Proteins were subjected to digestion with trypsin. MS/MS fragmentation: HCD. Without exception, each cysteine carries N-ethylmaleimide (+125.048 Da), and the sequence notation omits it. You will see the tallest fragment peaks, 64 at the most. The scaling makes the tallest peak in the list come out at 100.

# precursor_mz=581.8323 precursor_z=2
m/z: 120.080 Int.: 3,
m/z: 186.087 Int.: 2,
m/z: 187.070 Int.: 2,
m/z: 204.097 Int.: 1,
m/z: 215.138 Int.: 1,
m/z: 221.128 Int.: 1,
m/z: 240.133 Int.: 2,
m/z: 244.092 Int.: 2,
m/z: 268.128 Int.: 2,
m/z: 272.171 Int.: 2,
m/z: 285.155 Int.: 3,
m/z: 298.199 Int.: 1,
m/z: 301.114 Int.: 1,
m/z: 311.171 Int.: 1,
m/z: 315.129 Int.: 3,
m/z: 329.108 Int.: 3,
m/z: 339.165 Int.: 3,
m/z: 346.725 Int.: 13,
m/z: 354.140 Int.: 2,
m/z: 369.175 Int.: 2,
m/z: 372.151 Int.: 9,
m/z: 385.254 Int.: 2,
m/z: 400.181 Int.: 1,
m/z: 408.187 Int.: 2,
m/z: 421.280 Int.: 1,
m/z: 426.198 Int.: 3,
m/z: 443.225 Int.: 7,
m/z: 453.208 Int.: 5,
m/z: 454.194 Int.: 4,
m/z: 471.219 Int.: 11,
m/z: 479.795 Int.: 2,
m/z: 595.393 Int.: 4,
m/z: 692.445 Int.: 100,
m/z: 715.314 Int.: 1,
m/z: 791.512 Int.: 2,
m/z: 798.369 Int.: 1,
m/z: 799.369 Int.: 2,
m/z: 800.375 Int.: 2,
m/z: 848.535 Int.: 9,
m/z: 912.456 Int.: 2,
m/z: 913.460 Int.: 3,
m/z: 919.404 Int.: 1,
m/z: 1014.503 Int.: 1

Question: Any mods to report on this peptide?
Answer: Modifications to report: none.

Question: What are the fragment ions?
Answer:
y2 +PR	272.17
y3 +L	385.25
y5 +PI	595.39
y5^2	298.20
y6 +P	692.45
y6^2	346.73
y7 +V	791.51
y8 +G	848.54
b2 +AD	187.07
b3 +Q	315.13
b4 +G	372.15
b5 +V	471.22
b4-H2O	354.14
b5-H2O	453.21
b5-NH3	454.19
a5	443.23
int QG	186.09
int DQ	244.09
int QGV	285.16
int DQG	301.11
int DQGV	400.18
int PPIL	421.28

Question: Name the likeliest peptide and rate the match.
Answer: ADQGVPPILPR, probability 0.99

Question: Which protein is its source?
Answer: Uncharacterized protein (Rt10032_c03g1599, A0A511KB72, Rhodotorula toruloides), residues 88 to 98; number of other genes with the same peptide: 2.

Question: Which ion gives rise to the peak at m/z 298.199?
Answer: It is y5^2 at m/z 298.199: the last 5 residues (PILPR), charge 2+.